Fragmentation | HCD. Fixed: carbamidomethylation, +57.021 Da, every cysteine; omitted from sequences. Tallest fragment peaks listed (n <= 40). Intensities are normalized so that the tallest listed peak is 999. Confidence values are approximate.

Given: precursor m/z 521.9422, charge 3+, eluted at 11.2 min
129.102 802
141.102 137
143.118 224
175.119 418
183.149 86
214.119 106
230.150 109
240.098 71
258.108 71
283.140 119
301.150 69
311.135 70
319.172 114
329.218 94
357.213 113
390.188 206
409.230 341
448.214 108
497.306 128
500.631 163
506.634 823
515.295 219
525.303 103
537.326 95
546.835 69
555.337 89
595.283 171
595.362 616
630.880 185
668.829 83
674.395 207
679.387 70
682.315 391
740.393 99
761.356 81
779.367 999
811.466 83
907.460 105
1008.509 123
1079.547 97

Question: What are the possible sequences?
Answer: KVEQATKPSFESGR
Estimated probability: 0.99

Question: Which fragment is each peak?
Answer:
175.12 → y1
283.14 → internal QAT-H2O
301.15 → internal QAT
319.17 → y3
329.22 → a3
357.21 → b3
390.19 → y7(2+)
448.21 → y4
595.28 → y5
668.83 → y12(2+)
682.32 → y6
761.36 → y7-H2O
779.37 → y7
907.46 → y8
1008.51 → y9
1079.55 → y10